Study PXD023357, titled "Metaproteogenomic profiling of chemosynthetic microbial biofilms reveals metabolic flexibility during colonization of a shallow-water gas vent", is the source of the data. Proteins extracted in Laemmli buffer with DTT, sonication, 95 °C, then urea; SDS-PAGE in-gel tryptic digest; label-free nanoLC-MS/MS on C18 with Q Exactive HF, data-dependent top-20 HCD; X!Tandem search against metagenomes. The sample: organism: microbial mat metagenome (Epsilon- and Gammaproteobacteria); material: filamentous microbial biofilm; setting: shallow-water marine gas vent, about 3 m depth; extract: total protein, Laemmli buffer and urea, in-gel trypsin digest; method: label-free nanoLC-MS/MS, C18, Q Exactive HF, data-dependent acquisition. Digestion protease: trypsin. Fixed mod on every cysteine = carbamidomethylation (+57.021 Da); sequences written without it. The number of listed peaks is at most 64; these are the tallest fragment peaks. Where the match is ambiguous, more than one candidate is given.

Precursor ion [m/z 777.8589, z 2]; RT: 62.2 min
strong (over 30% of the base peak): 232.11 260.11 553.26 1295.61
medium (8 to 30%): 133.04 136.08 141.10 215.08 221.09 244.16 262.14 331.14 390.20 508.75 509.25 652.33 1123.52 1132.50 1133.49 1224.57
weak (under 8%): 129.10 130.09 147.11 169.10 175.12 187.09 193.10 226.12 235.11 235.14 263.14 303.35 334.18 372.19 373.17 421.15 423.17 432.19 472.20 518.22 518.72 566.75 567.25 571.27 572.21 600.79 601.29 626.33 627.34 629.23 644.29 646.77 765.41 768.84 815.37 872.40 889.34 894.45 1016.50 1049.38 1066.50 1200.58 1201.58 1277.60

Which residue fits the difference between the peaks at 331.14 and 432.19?
Measured gap 101.05 versus residue mass 101.05: a match to threonine (T).

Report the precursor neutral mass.
The m/z less the proton mass (1.00728), all multiplied by 2, is 1553.703 Da.

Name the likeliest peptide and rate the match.
  CVATGGDEIVYQDK | 0.99

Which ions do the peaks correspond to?
y1-H2O 129.10, y1-NH3 130.09, a1 133.04, imm. Y 136.08, y1 147.11, a2 232.11, internal VY-CO 235.14, b2 260.11, y2 262.14, internal VY 263.14, b3 331.14, y3-H2O 372.19, y3-NH3 373.17, y3 390.20, b4 432.19, y4 553.26, y5 652.33, y6 765.41, y7 894.45, y9 1066.50, y10 1123.52, y11 1224.57, y12-H2O 1277.60, y12 1295.61

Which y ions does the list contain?
y1, y2, y3, y4, y5, y6, y7, y9, y10, y11 and y12.

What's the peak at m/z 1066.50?
m/z 1066.50 is due to y9, that is, the last 9 residues (GDEIVYQDK), charge 1+.

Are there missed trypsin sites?
Missed sites: 0.